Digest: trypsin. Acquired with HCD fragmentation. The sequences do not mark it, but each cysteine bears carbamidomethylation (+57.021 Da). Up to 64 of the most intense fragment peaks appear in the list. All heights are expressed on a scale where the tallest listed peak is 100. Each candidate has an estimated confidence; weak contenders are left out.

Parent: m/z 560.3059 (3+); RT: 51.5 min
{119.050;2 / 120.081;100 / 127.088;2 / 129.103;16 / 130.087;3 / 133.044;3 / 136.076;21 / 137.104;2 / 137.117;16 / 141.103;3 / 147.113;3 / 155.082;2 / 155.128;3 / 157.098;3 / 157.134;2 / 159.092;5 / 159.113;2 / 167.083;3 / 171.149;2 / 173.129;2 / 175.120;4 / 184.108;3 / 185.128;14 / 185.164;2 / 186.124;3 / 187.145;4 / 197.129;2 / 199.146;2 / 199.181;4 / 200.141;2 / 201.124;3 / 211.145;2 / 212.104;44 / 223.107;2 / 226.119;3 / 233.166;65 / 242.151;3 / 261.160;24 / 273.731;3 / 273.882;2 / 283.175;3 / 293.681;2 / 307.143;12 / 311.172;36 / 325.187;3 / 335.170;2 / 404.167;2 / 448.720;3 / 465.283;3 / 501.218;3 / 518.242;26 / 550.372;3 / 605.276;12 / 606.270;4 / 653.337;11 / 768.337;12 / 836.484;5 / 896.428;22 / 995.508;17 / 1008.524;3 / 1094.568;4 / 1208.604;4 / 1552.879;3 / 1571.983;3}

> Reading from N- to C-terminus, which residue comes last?
Lysine, i.e. K.

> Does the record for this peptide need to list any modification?
Modifications to report: none.

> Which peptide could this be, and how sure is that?
FIIPNVVKYSPNCK [very high, 99%]

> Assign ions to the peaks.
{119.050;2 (n/a) / 120.081;100 (F immonium) / 127.088;2 (n/a) / 129.103;16 (y1-H2O) / 130.087;3 (y1-NH3) / 133.044;3 (C(cam) immonium) / 136.076;21 (Y immonium) / 137.104;2 (n/a) / 137.117;16 (n/a) / 141.103;3 (n/a) / 147.113;3 (y1) / 155.082;2 (n/a) / 155.128;3 (n/a) / 157.098;3 (n/a) / 157.134;2 (n/a) / 159.092;5 (n/a) / 159.113;2 (n/a) / 167.083;3 (n/a) / 171.149;2 (int(VV-CO)) / 173.129;2 (n/a) / 175.120;4 (n/a) / 184.108;3 (int(PN-CO)) / 185.128;14 (n/a) / 185.164;2 (n/a) / 186.124;3 (n/a) / 187.145;4 (n/a) / 197.129;2 (n/a) / 199.146;2 (int(VV)) / 199.181;4 (n/a) / 200.141;2 (n/a) / 201.124;3 (n/a) / 211.145;2 (int(IP)) / 212.104;44 (int(PN)) / 223.107;2 (n/a) / 226.119;3 (n/a) / 233.166;65 (a2) / 242.151;3 (n/a) / 261.160;24 (b2) / 273.731;3 (n/a) / 273.882;2 (n/a) / 283.175;3 (n/a) / 293.681;2 (n/a) / 307.143;12 (y2) / 311.172;36 (int(PNV)) / 325.187;3 (int(IPN)) / 335.170;2 (n/a) / 404.167;2 (n/a) / 448.720;3 (y7++) / 465.283;3 (n/a) / 501.218;3 (y4-NH3) / 518.242;26 (y4) / 550.372;3 (n/a) / 605.276;12 (y5) / 606.270;4 (n/a) / 653.337;11 (y11++) / 768.337;12 (y6) / 836.484;5 (n/a) / 896.428;22 (y7) / 995.508;17 (y8) / 1008.524;3 (n/a) / 1094.568;4 (y9) / 1208.604;4 (y10) / 1552.879;3 (n/a) / 1571.983;3 (n/a)}

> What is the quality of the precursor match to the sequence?
Computed m/z 560.3044, giving +2.7 ppm error.

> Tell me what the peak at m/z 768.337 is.
m/z 768.337 represents y6, namely the last 6 residues (YSPNCK), charge 1+.

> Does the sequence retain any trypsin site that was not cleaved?
1 skipped, after K8.

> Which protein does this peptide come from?
L-lactate dehydrogenase A chain (LDHA, P00338), residues 119 to 132.